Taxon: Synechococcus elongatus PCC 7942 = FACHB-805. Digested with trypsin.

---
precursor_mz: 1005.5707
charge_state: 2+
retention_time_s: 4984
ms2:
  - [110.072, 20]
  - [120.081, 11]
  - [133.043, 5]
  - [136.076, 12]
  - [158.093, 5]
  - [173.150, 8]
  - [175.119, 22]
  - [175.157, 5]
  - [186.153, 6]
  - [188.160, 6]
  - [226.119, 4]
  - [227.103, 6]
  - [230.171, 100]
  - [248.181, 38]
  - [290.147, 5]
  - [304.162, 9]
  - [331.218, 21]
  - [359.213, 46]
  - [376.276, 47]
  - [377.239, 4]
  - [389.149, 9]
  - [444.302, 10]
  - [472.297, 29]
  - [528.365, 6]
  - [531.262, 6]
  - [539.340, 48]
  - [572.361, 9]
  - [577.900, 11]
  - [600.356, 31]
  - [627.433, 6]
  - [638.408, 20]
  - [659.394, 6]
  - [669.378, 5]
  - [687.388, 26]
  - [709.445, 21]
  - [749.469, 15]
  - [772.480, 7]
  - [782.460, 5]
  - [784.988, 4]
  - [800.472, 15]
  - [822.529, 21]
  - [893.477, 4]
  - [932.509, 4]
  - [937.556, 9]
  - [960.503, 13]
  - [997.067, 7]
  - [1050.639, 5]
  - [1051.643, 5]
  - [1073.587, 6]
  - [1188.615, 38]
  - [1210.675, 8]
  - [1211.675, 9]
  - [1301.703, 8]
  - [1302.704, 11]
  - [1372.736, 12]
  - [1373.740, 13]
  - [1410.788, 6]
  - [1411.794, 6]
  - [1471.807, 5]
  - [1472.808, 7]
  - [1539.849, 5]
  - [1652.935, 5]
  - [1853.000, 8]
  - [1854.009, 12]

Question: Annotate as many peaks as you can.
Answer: 376.276 is y1 +K(tmt) | 539.340 is y2 +Y | 638.408 is y3 +V | 709.445 is y4 +A | 822.529 is y5 +I | 937.556 is y6 +D | 1050.639 is y7 +L | 1210.675 is y8 +C(cam) | 1410.788 is y10 +SL | 359.213 is b1 +(tmt)-E | 472.297 is b2 +L | 600.356 is b3 +Q | 687.388 is b4 +S | 800.472 is b5 +L | 960.503 is b6 +C(cam) | 1073.587 is b7 +L | 1188.615 is b8 +D | 1301.703 is b9 +I | 1372.736 is b10 +A | 1471.807 is b11 +V | 669.378 is b4-18 | 782.460 is b5-18 | 331.218 is a1 | 444.302 is a2 | 572.361 is a3 | 659.394 is a4 | 772.480 is a5 | 932.509 is a6 | 997.067 is prec-17^2 | 389.149 is int(C(cam)LD) | 133.043 is Imm-C(cam) | 136.076 is Imm-Y | 230.171 is cleaved tag | 1051.643 is y7+i | 1211.675 is y8+i | 1302.704 is b9+i | 1373.740 is b10+i | 1411.794 is y10+i | 1472.808 is b11+i

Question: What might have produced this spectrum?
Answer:
1) (tmt)-ELQSLC(cam)LDIAVYK(tmt) (prob. 99%)

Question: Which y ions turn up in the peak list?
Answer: y1, y2, y3, y4, y5, y6, y7, y8 and y10.

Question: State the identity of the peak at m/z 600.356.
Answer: That's b3 at m/z 600.356, in other words the first 3 residues (ELQ), charge 1+.

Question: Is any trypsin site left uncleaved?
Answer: The peptide contains none.